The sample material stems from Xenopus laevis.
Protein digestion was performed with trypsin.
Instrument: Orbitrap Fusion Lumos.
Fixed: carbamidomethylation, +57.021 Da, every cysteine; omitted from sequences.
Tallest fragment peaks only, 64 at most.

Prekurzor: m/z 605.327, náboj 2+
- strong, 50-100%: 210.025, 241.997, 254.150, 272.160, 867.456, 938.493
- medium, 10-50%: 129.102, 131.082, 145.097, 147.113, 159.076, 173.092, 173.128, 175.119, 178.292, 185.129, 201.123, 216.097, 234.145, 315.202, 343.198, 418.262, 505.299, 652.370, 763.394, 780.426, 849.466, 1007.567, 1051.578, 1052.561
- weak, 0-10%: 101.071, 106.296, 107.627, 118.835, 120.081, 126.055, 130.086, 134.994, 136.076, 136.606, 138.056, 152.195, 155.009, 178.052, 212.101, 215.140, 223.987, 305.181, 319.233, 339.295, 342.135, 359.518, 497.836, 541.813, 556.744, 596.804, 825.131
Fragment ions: 867.456 [y8], 938.493 [y9], 254.150 [b3-H2O], 272.160 [b3], 159.076 [b2], 173.128 [int SL-CO], 234.145 [y2], 505.299 [y5], 129.102 [y1-H2O], 343.198 [b4], 147.113 [y1], 652.370 [y6], 201.123 [int SL], 185.129 [int LA], 780.426 [y7], 418.262 [y4], 216.097 [int SQ], 1051.578 [y10], 763.394 [y7-NH3], 315.202 [a4], 131.082 [a2], 305.181 [y3], 130.086 [y1-NH3], 120.081 [immonium F], 101.071 [immonium Q]
Match: ASLASQFSLASK
ID confidence: almost certain, 99%
Mods: none
Theoretical neutral mass: 1208.6401 Da
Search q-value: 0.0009
Measured neutral mass: 1208.639 Da